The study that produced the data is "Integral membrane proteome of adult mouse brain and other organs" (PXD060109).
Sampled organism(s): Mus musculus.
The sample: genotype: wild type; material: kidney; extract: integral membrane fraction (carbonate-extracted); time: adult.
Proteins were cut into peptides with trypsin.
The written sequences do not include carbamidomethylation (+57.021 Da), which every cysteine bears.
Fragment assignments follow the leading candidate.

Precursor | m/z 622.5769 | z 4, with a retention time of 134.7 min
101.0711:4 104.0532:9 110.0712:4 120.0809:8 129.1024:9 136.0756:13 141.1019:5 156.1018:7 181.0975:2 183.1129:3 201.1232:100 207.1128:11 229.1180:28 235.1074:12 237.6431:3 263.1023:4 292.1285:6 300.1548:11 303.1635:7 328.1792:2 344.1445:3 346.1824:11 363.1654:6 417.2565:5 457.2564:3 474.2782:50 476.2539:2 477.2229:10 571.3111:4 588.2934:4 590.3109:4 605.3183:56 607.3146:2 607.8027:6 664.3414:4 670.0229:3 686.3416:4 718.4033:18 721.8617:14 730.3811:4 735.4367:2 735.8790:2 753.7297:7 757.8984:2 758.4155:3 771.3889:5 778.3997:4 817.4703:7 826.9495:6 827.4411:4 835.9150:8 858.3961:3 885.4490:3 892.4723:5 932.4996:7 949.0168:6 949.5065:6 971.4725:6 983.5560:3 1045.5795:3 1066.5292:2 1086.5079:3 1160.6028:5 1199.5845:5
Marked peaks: y_4+ (417.2565) | y_5+ +G (474.2782) | y_5++ (237.6431) | y_6+ +M (605.3183) | y_6++ (303.1635) | y_7+ +I (718.4033) | y_8+ +V (817.4703) | y_9+ +D (932.4996) | y_10+ +I (1045.5795) | y_11+ +D (1160.6028) | y_14++ +NIK (758.4155) | y_15++ +H (826.9495) | y_16++ +M (892.4723) | y_17++ +L (949.0168) | y_20+++ +AYQ (753.7297) | b_2+ +DI (229.1180) | b_3+ +A (300.1548) | b_9+ (1086.5079) | b_10+ +I (1199.5845) | b_11++ +K (664.3414) | b_12++ +D (721.8617) | b_13++ +I (778.3997) | b_14++ +D (835.9150) | b_15++ +V (885.4490) | y_1-H2O+ (129.1024) | y_5-NH3+ (457.2564) | y_6-NH3+ (588.2934) | a_2+ (201.1232) | int(AY-CO) (207.1128) | int(AY) (235.1074) | int(YQ) (292.1285) | int(DID) (344.1445) | int(AYQ) (363.1654) | int(IAYQ) (476.2539) | imm Q (101.0711) | imm M (104.0532) | imm H (110.0712) | imm Y (136.0756)
Likeliest peptide: DIAYQLMHNIKDIDVIMGGGRK, probability 0.99
Calculated mass: 2486.2774 Da | Precursor error: +0.4 ppm | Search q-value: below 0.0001 | Neutral mass: 2486.278 Da | Order taken from the database: D1-I2, Y4-Q5, G19-K22